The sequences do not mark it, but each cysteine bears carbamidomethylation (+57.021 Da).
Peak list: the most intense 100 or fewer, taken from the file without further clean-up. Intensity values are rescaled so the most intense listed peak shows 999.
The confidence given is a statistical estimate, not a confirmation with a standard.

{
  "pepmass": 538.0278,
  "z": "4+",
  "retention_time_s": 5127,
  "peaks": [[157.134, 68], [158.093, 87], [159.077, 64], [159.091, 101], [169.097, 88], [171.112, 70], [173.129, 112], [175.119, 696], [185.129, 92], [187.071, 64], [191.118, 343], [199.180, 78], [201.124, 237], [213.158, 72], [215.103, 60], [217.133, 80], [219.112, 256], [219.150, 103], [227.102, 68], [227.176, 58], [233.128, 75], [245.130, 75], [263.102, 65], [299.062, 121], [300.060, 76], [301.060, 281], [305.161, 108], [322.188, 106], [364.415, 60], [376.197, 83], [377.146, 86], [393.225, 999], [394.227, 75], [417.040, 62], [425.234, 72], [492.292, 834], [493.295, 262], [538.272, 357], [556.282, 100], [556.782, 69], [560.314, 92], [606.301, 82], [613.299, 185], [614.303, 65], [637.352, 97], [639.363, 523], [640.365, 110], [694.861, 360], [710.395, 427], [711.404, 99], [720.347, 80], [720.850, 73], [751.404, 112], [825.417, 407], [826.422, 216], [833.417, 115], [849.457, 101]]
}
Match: KKNPYFAFDNVDAFVAFR (confidence 99%)
Chemical formula: C103H145N25O26
Monoisotopic mass: 2148.0793 Da
Explained intensity: 68%
Backbone bonds with an ion: 10 of 17
Protein match: Metallo-beta-lactamase family protein (MXAN_2490, Q1D9G4)
Location: 196-213
Species: Myxococcus xanthus
Order not fixed by the main ion series: K1-A7, F8-D9
Labelled peaks: 158.093 [y1-NH3], 159.077 [int DA-CO], 171.112 [int VA], 175.119 [y1], 187.071 [int DA], 191.118 [int FA-CO], 215.103 [int VD], 219.112 [int FA], 263.102 [int FD], 305.161 [y2-NH3], 322.188 [y2], 376.197 [y3-NH3], 377.146 [int FDN], 393.225 [y3], 394.227 [y3+i], 425.234 [b7^2], 492.292 [y4], 493.295 [y4+i], 556.282 [b9^2], 556.782 [b9^2+i], 613.299 [b10^2], 639.363 [y5], 640.365 [y5+i], 710.395 [y6], 711.404 [y6+i], 720.347 [b12^2], 720.850 [b12^2+i], 825.417 [y7], 826.422 [y7+i], 849.457 [b7]

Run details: This sample is of Myxococcus xanthus DK 1622 origin. Sample conditions: strain: DK1622 derivative. Digest: trypsin. The mass spectrometer was Q Exactive.